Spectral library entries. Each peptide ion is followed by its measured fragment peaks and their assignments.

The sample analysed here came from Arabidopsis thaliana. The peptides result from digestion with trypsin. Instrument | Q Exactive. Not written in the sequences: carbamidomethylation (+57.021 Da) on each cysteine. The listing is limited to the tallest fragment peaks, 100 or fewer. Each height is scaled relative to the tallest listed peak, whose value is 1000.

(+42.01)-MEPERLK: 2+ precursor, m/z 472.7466
mz:68.231; rel:290
mz:70.066; rel:503; ann:imm(P)
mz:72.082; rel:548
mz:74.061; rel:72
mz:84.045; rel:215; ann:imm(E-H2O)
mz:84.082; rel:580; ann:imm(K-NH3)
mz:84.086; rel:48
mz:85.011; rel:69
mz:86.092; rel:49
mz:86.097; rel:757; ann:imm(L/I)
mz:92.017; rel:145
mz:97.894; rel:70
mz:97.901; rel:78
mz:98.061; rel:147
mz:101.072; rel:50
mz:102.056; rel:901; ann:imm(E)
mz:104.053; rel:280; ann:imm(M)
mz:110.072; rel:212
mz:115.022; rel:42
mz:115.087; rel:39
mz:120.081; rel:123
mz:129.103; rel:798; ann:y(1)-H2O
mz:130.087; rel:232; ann:y(1)-NH3
mz:136.076; rel:207
mz:143.118; rel:68
mz:146.064; rel:545; ann:a(1)
mz:147.113; rel:369; ann:y(1)
mz:152.053; rel:141
mz:157.134; rel:89
mz:158.093; rel:45
mz:159.077; rel:41
mz:160.043; rel:166
mz:162.055; rel:43
mz:171.150; rel:265
mz:173.072; rel:481
mz:173.129; rel:101
mz:174.059; rel:511; ann:b(1)
mz:175.120; rel:157
mz:176.021; rel:95
mz:178.054; rel:1000
mz:186.124; rel:45
mz:187.145; rel:37
mz:189.067; rel:167
mz:191.082; rel:144
mz:197.130; rel:42
mz:199.145; rel:77
mz:201.124; rel:61
mz:210.026; rel:262
mz:210.943; rel:37
mz:212.041; rel:78
mz:214.119; rel:35
mz:215.140; rel:41
mz:216.135; rel:46
mz:220.781; rel:36
mz:220.926; rel:52
mz:227.103; rel:36
mz:234.147; rel:101
mz:240.136; rel:46
mz:243.063; rel:47
mz:244.047; rel:68
mz:247.624; rel:36
mz:258.109; rel:38
mz:260.197; rel:69; ann:y(2)
mz:260.958; rel:73
mz:261.073; rel:255
mz:261.965; rel:63
mz:262.058; rel:138
mz:265.961; rel:85
mz:277.153; rel:40
mz:278.053; rel:46
mz:279.100; rel:43
mz:286.156; rel:99
mz:287.140; rel:77
mz:294.030; rel:89
mz:294.946; rel:56
mz:302.150; rel:144
mz:304.166; rel:111
mz:312.042; rel:56
mz:312.956; rel:74
mz:321.702; rel:639; ann:y(5)++
mz:335.194; rel:155
mz:336.958; rel:62
mz:353.946; rel:104
mz:359.157; rel:42
mz:377.217; rel:557; ann:y(6)-H2O++
mz:396.966; rel:39
mz:416.299; rel:64; ann:y(3)
mz:450.217; rel:83
mz:455.084; rel:63
mz:494.235; rel:50
mz:514.300; rel:139
mz:545.345; rel:67; ann:y(4)
mz:613.282; rel:200
mz:625.359; rel:52
mz:642.395; rel:934; ann:y(5)
mz:726.371; rel:53
mz:745.431; rel:82
mz:753.426; rel:74; ann:y(6)-H2O
mz:771.439; rel:130; ann:y(6)
mz:858.601; rel:35
Posterior probability: 99%